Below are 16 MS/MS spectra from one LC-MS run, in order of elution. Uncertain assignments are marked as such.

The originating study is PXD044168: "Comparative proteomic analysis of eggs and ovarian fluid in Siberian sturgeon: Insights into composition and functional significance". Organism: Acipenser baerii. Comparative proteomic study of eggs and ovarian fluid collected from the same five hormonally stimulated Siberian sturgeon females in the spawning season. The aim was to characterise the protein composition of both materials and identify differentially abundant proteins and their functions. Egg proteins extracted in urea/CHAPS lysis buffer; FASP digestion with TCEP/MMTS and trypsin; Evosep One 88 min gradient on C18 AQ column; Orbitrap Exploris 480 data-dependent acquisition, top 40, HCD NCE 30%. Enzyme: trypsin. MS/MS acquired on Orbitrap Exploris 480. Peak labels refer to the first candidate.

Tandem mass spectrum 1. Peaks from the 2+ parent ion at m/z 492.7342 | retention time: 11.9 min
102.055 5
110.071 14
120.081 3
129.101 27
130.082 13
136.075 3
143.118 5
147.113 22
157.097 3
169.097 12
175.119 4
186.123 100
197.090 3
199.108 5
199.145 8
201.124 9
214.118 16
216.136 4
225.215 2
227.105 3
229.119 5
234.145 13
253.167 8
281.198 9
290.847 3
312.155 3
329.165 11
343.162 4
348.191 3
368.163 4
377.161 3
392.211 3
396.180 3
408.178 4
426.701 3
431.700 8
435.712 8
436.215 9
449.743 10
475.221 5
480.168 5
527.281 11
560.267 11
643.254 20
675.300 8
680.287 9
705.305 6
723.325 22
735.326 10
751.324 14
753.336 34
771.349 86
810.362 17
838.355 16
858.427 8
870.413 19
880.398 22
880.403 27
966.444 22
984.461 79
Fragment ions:
ion	m/z
a2	186.123
y7	771.349
precursor	984.461
y7-18	753.336
y1-18	129.101
a7	723.325
y1	147.113
y8	870.413
a8	810.362
b2	214.118
b8	838.355
b7	751.324
y2	234.145
int LS	201.124
b6	680.287
y8^2+ M+1	436.215
y8^2+	435.712
int VE	229.119
b4	480.168
Imm-E	102.055
y2-18	216.136
b3	343.162
y8-18^2+	426.701
y4	392.211
b2-17	197.090
Plausible peptides: {"NVEDLSASK with a sodium ion in place of a proton (+21.982 Da) (unlocalised)": "90%"}
Precursor neutral mass: 983.454 Da

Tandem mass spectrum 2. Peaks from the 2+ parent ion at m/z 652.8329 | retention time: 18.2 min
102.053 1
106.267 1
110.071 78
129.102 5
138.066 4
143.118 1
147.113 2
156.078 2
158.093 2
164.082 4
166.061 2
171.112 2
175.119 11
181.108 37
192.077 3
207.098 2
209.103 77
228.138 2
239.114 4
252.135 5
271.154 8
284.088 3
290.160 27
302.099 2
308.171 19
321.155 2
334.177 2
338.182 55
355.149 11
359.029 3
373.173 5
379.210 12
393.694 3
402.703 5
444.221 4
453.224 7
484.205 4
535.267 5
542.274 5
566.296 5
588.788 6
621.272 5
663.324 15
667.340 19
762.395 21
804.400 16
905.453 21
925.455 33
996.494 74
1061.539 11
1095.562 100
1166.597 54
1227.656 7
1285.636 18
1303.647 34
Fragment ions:
ion	m/z
y10	1095.562
Imm-H	110.071
b2	209.103
y9	996.494
y11	1166.597
a2	181.108
y8	925.455
b3-18	290.160
y7	762.395
b3	308.171
y6	663.324
b4	379.210
y1	175.119
y5	535.267
b5	542.274
y1-17	158.093
int AV	171.112
int VAY	334.177
int AV-28	143.118
Plausible peptides: {"HAVAYVQASMAR picked at isotope +1": "99%"}
Precursor neutral mass: 1303.651 Da (M+1 peak)
Order not fixed by the main ion series: A8-A11

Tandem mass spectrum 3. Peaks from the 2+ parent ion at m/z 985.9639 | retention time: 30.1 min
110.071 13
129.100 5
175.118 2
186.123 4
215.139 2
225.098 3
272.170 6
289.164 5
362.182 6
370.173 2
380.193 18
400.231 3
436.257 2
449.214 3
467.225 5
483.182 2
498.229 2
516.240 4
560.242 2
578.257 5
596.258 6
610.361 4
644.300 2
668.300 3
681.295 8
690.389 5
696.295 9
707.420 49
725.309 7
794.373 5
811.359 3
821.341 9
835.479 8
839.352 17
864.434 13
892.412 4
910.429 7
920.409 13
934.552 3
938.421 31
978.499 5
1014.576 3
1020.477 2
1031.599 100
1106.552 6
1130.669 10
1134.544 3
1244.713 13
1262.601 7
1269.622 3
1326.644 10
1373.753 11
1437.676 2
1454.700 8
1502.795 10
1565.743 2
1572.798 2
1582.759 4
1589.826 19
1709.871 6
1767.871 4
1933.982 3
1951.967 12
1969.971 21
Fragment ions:
ion	m/z
y11	1326.644
y5	681.295
y12	1454.700
y9	1106.552
y2	289.164
y6	794.373
y8	978.499
y15	1767.871
y13	1582.759
b5	516.240
y10	1269.622
b5-18	498.229
b6	644.300
y12-17	1437.676
y13-17	1565.743
y1	175.118
b4-18	370.173
Plausible peptides: {"SDGKQQGYQIAIYNDNR picked at isotope +1": "90%"}
Precursor neutral mass: 1969.913 Da (M+1 peak)
Order not fixed by the main ion series: S1-D2, G3-K4, I10-A11, Y13-D15

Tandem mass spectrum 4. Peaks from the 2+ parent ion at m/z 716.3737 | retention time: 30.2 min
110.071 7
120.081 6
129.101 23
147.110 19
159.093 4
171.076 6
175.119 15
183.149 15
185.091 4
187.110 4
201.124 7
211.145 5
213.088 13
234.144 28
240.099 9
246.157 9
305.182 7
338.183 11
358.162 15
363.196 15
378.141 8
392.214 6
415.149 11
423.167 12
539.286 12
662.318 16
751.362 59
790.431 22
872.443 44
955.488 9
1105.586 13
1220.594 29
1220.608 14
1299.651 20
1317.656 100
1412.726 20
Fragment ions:
ion	m/z
y12	1317.656
y11	1220.594
y2	234.144
y1-18	129.101
y7	790.431
y12-18	1299.651
y1	147.110
a2	183.149
int PD	213.088
y10	1105.586
int PDSD	415.149
b9	955.488
b2	211.145
int PD-28	185.091
Plausible peptides: {"LPDSDLGKEIESK picked at isotope +1": "99%"}
Precursor neutral mass: 1430.733 Da (M+1 peak)
Order not fixed by the main ion series: S4-L6, G7-E9, I10-E11

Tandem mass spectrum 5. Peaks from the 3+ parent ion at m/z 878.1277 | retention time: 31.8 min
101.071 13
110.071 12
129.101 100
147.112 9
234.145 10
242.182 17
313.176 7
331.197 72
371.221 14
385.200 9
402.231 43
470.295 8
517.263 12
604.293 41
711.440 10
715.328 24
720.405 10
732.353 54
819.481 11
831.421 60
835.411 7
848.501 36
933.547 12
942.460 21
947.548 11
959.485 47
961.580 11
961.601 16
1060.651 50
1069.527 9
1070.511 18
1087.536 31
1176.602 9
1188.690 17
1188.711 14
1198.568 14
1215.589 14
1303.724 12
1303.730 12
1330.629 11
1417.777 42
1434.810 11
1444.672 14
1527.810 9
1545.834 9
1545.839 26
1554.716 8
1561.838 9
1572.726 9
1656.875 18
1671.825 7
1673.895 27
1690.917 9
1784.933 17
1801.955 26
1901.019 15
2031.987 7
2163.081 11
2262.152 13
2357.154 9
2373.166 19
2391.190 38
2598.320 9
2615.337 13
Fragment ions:
ion	m/z
y1-18	129.101
y3	331.197
y8	831.421
y7	732.353
b9	1060.651
y9	959.485
y4	402.231
b12	1417.777
y6	604.293
y21	2391.190
b7	848.501
y10	1087.536
b14	1673.895
b13	1545.839
b15	1801.955
y7-17	715.328
y9-17	942.460
y21-18	2373.166
b14-17	1656.875
y10-17	1070.511
b15-17	1784.933
b16	1901.019
y13	1444.672
y11-17	1198.568
y11	1215.589
b10	1188.711
Imm-Q	101.071
y20	2262.152
Imm-H	110.071
y5	517.263
y12	1330.629
y19	2163.081
b8	961.580
b6	711.440
y2	234.145
y1	147.112
y14	1572.726
y10-18	1069.527
y14-18	1554.716
b4	470.295
y18-18	2031.987
Plausible peptides: {"IKEVLQHLVQNN(deam)QQQVQSDAPSK": "70%", "IKEVLQHLVQN(deam)NQQQVQSDAPSK": "25%"}
The peaks do not settle the modification site.
Precursor neutral mass: 2631.361 Da

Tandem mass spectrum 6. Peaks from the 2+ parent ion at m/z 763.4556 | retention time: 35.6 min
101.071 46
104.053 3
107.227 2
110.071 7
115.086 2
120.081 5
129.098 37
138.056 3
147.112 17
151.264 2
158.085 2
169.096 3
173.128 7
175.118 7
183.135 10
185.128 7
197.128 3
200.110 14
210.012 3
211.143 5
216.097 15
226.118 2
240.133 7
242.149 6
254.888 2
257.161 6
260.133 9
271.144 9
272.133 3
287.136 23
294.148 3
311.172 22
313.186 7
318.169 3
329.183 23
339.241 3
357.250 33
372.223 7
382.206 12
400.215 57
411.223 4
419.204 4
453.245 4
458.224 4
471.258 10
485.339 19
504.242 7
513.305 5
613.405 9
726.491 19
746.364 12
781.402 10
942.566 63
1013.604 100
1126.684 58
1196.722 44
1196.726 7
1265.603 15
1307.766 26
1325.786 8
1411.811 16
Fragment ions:
ion	m/z
y9	1013.604
y8	942.566
y10	1126.684
b4	400.215
Imm-Q	101.071
y3	357.250
y12-18	1307.766
int SQA	287.136
b3	329.183
b3-18	311.172
y6	726.491
y4	485.339
y1	147.112
int SQ	216.097
b4-18	382.206
y5	613.405
y12	1325.786
int QAL	313.186
a4	372.223
a2	173.128
int AL	185.128
int QK	257.161
int LQ	242.149
b5	513.305
int PI	211.143
int SQ(deam)LQ	458.224
y3-18	339.241
Plausible peptides: {"LSQALASQ(deam)LQKPIK": "90%"}
Precursor neutral mass: 1524.897 Da
Order not fixed by the main ion series: L1-S2, S7-Q8, P12-I13

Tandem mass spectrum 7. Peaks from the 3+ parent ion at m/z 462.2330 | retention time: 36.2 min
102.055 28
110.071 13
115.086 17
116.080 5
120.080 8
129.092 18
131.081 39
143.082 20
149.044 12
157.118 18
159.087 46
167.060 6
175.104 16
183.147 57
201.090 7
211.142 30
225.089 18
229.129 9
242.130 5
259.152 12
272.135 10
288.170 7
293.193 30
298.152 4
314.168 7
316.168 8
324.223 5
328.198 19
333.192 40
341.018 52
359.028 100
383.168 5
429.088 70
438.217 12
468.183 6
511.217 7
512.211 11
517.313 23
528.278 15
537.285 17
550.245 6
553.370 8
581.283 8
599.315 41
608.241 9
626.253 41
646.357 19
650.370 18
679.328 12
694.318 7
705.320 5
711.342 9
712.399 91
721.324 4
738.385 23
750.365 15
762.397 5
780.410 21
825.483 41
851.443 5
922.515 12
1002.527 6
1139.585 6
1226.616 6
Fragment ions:
ion	m/z
b6	626.253
y2	333.192
a2	131.081
Imm-E	102.055
y4	517.313
y5	646.357
Imm-H	110.071
b6-18	608.241
y2-17	316.168
y10	1226.616
y8	1002.527
y9	1139.585
b4	383.168
b7-18	721.324
Plausible peptides: {"SASHQN(deam)IEAIWK": "60%", "SASHQ(deam)NIEAIWK": "40%"}
The peaks do not settle the modification site.
Precursor neutral mass: 1383.677 Da

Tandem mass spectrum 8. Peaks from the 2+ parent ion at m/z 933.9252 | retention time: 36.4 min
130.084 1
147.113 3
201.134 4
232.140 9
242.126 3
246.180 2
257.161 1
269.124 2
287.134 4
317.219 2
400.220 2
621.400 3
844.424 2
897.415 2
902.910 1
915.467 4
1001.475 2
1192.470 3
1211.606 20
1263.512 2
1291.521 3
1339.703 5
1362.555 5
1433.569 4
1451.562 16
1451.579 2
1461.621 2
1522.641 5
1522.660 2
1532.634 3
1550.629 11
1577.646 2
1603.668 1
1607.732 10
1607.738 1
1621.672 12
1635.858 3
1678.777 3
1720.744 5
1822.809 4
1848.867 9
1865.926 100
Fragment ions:
ion	m/z
b14	1451.562
b16	1621.672
b15	1550.629
y15	1607.732
b17	1720.744
a15	1522.641
b14-18	1433.569
y1	147.113
y16	1678.777
b15-18	1532.634
y3	317.219
y2	246.180
b16-18	1603.668
Plausible peptides: {"STAPENHALSSAC(mmts)NVAVK, carrying a sodium ion in place of a proton (+21.982 Da) at an undetermined site": "40%"}
Precursor neutral mass: 1865.836 Da

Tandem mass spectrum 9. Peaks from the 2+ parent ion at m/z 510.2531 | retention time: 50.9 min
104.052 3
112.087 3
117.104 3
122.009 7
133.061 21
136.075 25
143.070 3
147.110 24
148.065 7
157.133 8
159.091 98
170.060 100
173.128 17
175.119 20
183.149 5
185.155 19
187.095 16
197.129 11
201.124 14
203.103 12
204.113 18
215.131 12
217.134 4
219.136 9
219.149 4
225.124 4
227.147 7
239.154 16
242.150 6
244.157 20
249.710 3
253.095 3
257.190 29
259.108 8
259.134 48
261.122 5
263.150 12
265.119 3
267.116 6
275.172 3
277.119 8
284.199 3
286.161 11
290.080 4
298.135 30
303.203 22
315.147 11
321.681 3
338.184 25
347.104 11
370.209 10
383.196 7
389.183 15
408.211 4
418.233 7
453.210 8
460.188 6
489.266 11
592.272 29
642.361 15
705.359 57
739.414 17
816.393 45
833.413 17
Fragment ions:
ion	m/z
Imm-W	159.091
y7	705.359
y8-17	816.393
y6	592.272
y3	303.203
y8	833.413
y5	489.266
b2	315.147
int CADG	347.104
y4	418.233
y8-18^2+	408.211
int CAD	290.080
Plausible peptides: {"WQICADGVK": "99%"}
Precursor neutral mass: 1018.492 Da
Order not fixed by the main ion series: G7-K9

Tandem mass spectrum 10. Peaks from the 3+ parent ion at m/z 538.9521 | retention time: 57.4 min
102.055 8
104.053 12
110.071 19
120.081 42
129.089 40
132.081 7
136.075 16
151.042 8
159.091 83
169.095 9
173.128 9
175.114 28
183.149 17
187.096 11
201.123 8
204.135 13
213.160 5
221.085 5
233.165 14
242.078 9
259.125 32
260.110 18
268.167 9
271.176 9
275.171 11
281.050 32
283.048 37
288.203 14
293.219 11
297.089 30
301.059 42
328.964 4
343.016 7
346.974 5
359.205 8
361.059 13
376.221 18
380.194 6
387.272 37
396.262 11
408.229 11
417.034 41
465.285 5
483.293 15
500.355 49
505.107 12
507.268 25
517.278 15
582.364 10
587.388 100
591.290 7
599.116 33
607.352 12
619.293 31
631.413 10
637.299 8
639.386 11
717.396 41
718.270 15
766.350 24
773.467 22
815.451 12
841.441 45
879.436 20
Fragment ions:
ion	m/z
Imm-F	120.081
y7	717.396
b5-18	619.293
y5	507.268
b6-18	766.350
b7-18	879.436
Imm-H	110.071
y4	376.221
y2	204.135
Imm-M	104.053
y3	275.171
y7^2+	359.205
a1	102.055
b5	637.299
int IEH	380.194
Plausible peptides: {"EQIEHFLPLMTAGK picked at isotope +1": "80%"}
Precursor neutral mass: 1613.834 Da (M+1 peak)

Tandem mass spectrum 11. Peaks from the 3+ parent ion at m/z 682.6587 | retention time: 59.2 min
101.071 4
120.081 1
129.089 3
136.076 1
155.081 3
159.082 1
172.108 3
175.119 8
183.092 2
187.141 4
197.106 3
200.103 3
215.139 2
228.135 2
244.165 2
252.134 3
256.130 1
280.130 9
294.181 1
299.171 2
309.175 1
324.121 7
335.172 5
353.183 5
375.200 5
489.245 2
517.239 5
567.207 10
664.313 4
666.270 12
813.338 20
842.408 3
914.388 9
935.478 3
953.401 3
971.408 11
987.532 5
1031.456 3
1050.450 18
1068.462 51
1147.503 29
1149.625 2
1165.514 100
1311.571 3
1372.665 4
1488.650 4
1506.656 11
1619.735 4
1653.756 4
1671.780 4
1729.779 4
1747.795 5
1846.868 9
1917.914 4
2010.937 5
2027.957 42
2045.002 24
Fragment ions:
ion	m/z
y13	1506.656
y5-18^2+	280.130
y16	1846.868
y1	175.119
y15	1747.795
y3	375.200
y17	1917.914
b15	1671.780
y13-18	1488.650
y15-18	1729.779
b12	1372.665
y14	1619.735
b15-18	1653.756
a1	101.071
b2	200.103
a2	172.108
b3	299.171
Plausible peptides: {"QAVQIPVQIPMEPSDAER + a calcium ion in place of two protons (+37.947 Da) (site open)": "25%"}
Precursor neutral mass: 2044.954 Da

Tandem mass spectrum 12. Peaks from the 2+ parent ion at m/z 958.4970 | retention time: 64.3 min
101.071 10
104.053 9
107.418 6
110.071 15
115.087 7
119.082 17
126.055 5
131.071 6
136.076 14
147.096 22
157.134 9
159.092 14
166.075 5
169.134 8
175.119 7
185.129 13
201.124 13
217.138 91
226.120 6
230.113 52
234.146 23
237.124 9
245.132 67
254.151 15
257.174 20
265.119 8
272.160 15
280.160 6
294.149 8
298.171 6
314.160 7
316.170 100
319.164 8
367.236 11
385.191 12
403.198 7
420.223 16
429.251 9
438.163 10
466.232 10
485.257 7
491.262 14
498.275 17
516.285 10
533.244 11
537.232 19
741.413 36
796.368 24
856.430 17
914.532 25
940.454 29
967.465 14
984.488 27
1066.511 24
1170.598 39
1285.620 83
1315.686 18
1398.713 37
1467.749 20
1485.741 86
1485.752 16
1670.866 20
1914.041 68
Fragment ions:
ion	m/z
b3	316.170
a2	217.138
y13	1485.741
y11	1285.620
b2	245.132
y10	1170.598
y12	1398.713
y6	741.413
y8	984.488
y9-17	1066.511
y2	234.146
y13-18	1467.749
b5-18	498.275
y7	856.430
y3	420.223
Imm-H	110.071
int ALS	272.160
int ALS-18	254.151
Imm-W	159.092
y8-17	967.465
y4	491.262
int LS	201.124
int IA	185.129
Imm-Q	101.071
b5	516.285
b4	429.251
int IA-28	157.134
Imm-M	104.053
y3-17	403.198
Plausible peptides: {"MIALSIDSVQDHLAWSK picked at isotope +2": "99%"}
Precursor neutral mass: 1914.979 Da (M+2 peak)
Order not fixed by the main ion series: M1-I2, S8-V9, H12-L13, S16-K17

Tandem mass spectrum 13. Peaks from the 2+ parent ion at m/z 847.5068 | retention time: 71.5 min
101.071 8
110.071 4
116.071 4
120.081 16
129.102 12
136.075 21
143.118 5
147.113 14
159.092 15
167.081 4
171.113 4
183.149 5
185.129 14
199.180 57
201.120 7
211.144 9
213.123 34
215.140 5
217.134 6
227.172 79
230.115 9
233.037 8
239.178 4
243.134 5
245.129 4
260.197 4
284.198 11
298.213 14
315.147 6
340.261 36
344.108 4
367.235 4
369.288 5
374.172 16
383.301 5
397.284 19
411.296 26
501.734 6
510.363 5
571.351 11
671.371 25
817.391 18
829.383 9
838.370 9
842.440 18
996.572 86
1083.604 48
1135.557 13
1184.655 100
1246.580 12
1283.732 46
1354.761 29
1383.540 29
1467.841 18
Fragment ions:
ion	m/z
y11	1184.655
y9	996.572
b2	227.172
a2	199.180
y10	1083.604
y12	1283.732
b3	340.261
y13	1354.761
b4	411.296
int ILAV	397.284
y14	1467.841
int LA	185.129
int ILA	298.213
y1	147.113
y1-18	129.102
int LAV	284.198
y5	571.351
b5	510.363
int TI	215.140
a4	383.301
int AV-28	143.118
int AV	171.113
y2	260.197
Plausible peptides: {"IILAVTSPNTID(-h2o)TLIK": "45%", "IILAVTSPNTIDT(-h2o)LIK": "35%", "IILAVTSPNT(-h2o)IDTLIK": "10%"}
The peaks do not settle the modification site.
Precursor neutral mass: 1692.999 Da

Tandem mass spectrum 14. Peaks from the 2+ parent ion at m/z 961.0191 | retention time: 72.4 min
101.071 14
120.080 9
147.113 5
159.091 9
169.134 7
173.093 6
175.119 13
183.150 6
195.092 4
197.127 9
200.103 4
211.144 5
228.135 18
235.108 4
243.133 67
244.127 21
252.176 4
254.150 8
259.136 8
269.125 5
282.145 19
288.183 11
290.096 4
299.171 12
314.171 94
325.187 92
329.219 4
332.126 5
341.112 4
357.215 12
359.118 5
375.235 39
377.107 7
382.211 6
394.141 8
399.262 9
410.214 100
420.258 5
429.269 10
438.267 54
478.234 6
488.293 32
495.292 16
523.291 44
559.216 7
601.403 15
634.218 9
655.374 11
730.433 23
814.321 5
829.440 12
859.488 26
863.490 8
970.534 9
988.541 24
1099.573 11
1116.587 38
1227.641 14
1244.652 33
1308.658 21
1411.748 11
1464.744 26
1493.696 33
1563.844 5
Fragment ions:
ion	m/z
b5-18	438.267
y14	1464.744
y12	1308.658
b3	244.127
b6-18	495.292
b4	357.215
Imm-F	120.080
y7	863.490
b2	173.093
y15	1563.844
y1	147.113
a4	329.219
Plausible peptides: {"TAALVGVSTAADHFVSVFK picked at isotope +1": "55%"}
Precursor neutral mass: 1920.024 Da (M+1 peak)

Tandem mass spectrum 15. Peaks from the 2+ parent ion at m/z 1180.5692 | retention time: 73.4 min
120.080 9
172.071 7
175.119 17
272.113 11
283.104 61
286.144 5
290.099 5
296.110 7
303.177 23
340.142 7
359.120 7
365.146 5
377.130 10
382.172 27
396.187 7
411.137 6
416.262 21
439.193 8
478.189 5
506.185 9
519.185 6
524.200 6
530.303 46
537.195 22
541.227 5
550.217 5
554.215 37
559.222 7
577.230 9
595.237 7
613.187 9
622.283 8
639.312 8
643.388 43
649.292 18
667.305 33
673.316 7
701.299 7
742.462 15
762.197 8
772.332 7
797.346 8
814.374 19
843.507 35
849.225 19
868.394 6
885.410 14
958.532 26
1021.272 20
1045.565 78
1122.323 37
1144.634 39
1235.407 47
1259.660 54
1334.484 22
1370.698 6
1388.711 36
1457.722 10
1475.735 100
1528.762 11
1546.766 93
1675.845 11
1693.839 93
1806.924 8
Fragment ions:
ion	m/z
y13	1475.735
y14	1546.766
y15	1693.839
y9	1045.565
b3	283.104
y11	1259.660
y4	530.303
y5	643.388
y10	1144.634
b6	554.215
y12	1388.711
y7	843.507
b7	667.305
b4	382.172
y8	958.532
y2	303.177
b6-17	537.195
y3	416.262
b8	814.374
b7-18	649.292
y1	175.119
y6	742.462
b9	885.410
y14-18	1528.762
y13-18	1457.722
Imm-F	120.080
y16	1806.924
a7	639.312
b5	439.193
b8-17	797.346
b2	172.071
y12-18	1370.698
b4-17	365.146
Plausible peptides: {"NGQ(-nh3)VGDIFASEDVSDTVLNIQR": "50%", "N(-nh3)GQVGDIFASEDVSDTVLNIQR": "25%"}
The peaks do not settle the modification site.
Precursor neutral mass: 2359.124 Da

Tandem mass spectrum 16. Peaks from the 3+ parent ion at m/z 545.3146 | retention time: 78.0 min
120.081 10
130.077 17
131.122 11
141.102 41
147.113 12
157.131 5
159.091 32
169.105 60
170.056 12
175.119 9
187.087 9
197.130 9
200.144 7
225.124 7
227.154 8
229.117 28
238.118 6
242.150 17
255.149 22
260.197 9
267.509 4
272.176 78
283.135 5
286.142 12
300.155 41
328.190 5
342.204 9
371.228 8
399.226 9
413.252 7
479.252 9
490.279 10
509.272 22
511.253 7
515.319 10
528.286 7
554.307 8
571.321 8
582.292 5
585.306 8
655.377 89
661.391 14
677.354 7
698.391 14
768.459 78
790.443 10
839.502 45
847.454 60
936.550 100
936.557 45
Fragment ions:
ion	m/z
y10	936.550
y7	655.377
a2	272.176
y8	768.459
y9	839.502
int LDA	300.155
Imm-W	159.091
int LD	229.117
int AIG	242.150
b6	698.391
int DAV	286.142
y1	147.113
y5	515.319
int ILD	342.204
int LDAV	399.226
int VP	197.130
y2	260.197
b4	528.286
b3	413.252
int GT(-h2o)P	238.118
y7^2+	328.190
Plausible peptides: {"WILDAVPAIGT(-h2o)PSALK": "85%"}
Precursor neutral mass: 1632.922 Da
Order not fixed by the main ion series: W1-L3, A5-V6, G10-T11, P12-A14